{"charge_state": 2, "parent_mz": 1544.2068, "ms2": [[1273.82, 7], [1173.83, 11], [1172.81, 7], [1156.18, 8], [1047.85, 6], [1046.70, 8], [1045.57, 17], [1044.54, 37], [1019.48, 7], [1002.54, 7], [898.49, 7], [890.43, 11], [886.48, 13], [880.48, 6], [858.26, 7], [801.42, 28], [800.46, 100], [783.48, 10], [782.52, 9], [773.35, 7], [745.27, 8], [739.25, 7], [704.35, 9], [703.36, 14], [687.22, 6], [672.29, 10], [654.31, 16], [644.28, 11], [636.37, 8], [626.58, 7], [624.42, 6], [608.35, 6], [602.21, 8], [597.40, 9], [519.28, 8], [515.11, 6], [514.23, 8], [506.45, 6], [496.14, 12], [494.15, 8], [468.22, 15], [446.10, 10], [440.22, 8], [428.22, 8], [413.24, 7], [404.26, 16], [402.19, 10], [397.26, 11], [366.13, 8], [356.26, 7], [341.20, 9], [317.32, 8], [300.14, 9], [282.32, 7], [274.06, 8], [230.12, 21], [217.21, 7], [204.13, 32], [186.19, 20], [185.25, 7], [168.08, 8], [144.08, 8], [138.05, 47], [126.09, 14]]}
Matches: not identified

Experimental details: In terms of species, the sample is from Mus musculus. Acquisition instrument: Orbitrap Fusion Lumos.